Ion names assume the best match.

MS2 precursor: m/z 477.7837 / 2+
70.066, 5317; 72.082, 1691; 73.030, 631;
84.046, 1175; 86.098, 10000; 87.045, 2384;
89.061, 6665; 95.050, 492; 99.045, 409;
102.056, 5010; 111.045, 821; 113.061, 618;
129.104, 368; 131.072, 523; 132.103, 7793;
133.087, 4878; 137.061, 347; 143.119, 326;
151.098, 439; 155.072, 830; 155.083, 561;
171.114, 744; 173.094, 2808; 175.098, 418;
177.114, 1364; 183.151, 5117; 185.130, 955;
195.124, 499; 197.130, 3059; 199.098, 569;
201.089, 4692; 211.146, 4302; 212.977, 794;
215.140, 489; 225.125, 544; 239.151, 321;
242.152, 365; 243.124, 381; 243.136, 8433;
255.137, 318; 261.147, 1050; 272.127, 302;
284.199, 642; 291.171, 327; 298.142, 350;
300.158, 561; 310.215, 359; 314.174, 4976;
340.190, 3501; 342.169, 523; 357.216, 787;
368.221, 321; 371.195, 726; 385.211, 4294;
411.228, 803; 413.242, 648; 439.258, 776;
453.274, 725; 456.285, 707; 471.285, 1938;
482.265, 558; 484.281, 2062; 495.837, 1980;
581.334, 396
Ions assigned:
132.103  y1 +L
261.147  y2 +E
471.285  y4 +PI
201.089  b2 +AE
314.174  b3 +L
385.211  b4 +A
484.281  b5 +V
581.334  b6 +P
243.136  y2-18
453.274  y4-18
173.094  a2
357.216  a4
456.285  a5
143.119  int AV-28
171.114  int AV
183.151  int PI-28
185.130  int LA
197.130  int VP
211.146  int PI
284.199  int LAV
310.215  int VPI
340.190  int PIE
413.242  int ELAV
439.258  int VPIE
70.066  immonium P
72.082  immonium V
84.046  immonium E-18
86.098  immonium L/I
102.056  immonium E
Shortlist:
  AELAVPIEL [near certain, 99%]
PTMs: none
Theoretical neutral mass: 953.5433 Da
Precursor mass error: +9.9 ppm
Cleavages seen: 7 of 8
Protein match: Cullin-7 (CUL7, Q14999)
Residues: 531-539
Protein's organism: Homo sapiens
Residues the ladder does not order: A1-E2

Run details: Source organism: Homo sapiens. Experimental condition: strain: HAP1; material: cultured cells; extract: HLA class I immunopeptides (W6/32 immunoprecipitation). No protease was used to prepare these peptides. The fragmentation method was HCD, and the measurements were made on Q Exactive HF.